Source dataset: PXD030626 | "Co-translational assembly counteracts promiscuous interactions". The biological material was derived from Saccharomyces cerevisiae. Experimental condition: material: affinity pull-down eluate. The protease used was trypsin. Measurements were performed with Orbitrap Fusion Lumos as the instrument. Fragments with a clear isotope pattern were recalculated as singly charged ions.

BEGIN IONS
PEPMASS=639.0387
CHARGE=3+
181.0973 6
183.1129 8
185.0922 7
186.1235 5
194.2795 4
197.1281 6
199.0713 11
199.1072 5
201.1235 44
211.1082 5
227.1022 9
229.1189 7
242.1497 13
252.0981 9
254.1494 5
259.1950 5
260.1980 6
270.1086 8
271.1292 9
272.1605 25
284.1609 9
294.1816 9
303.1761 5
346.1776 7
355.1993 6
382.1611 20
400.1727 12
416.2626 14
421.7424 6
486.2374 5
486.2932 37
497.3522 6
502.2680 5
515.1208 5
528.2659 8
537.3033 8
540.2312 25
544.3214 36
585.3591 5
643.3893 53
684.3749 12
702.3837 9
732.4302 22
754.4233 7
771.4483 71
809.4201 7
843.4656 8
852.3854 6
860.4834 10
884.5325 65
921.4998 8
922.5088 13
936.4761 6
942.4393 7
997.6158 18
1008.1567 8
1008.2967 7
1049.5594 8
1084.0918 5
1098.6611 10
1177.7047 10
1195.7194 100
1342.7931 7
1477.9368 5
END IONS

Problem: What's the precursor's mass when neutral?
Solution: 1914.094 Da, found by subtracting 1.00728 from the m/z and multiplying the difference by 3.

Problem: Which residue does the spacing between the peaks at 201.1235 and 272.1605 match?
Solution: Subtraction gives 71.0370, which matches the residue mass of alanine (A) (71.0371).

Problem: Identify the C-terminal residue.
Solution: Arginine [R].

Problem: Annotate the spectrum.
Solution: y2 303.1761, y3 416.2626, y4 544.3214, y5 643.3893, y6 771.4483, y7 884.5325, y8 997.6158, y9 1098.6611, y10 1195.7194, y11 1342.7931, b2 201.1235, b3 272.1605, y6-NH3 754.4233, y10-H2O 1177.7047, b2-H2O 183.1129, b3-H2O 254.1494, b7-H2O 702.3837, internal PT-H2O 181.0973, internal PT 199.1072, internal LQ 242.1497, internal TFP 346.1776

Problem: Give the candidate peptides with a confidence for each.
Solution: TVAVTTFPTILQVQIQR (confidence 99%)